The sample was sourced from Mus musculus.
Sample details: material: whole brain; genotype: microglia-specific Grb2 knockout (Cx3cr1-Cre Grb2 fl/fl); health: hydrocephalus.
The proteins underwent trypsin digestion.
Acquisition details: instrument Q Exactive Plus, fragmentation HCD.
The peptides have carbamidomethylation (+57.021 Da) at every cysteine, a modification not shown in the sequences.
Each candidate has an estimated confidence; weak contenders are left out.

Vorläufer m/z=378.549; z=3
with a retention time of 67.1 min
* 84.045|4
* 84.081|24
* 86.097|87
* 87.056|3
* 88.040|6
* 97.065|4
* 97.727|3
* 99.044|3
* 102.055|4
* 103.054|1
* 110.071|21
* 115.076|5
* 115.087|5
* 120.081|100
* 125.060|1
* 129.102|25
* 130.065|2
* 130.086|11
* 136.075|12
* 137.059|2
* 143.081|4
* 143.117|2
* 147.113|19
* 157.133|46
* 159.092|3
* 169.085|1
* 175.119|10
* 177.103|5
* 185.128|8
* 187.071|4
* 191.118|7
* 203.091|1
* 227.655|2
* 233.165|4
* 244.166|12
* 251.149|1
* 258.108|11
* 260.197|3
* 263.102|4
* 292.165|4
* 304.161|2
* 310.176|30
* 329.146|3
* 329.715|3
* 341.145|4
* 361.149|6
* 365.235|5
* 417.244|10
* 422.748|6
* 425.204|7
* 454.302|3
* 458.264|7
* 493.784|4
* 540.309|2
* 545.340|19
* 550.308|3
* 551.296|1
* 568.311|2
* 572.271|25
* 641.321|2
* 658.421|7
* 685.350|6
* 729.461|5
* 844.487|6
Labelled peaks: 84.045: immonium E-H2O, 84.081: immonium K-NH3, 86.097: immonium L/I, 88.040: immonium D, 102.055: immonium E, 115.087: internal AA-CO, 120.081: immonium F, 143.081: internal AA, 157.133: internal AI-CO, 175.119: y1+, 185.128: internal AI, 187.071: internal AD, 191.118: a2+, 258.108: internal AAD, 304.161: y2+, 329.146: internal AADA, 329.715: y5++, 365.235: y6++, 417.244: y3+, 422.748: y7++, 458.264: y8++, 493.784: y9++, 545.340: y4+, 658.421: y5+, 729.461: y6+, 844.487: y7+
Candidates, best first:
#1 FAADAIKLER	99%
Formula: C51H84N14O15; Theoretical neutral mass: 1132.6241 Da; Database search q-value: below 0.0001; Protein's organism: Mus musculus; Observed mass: 1132.625 Da; Stretches of unproven order: none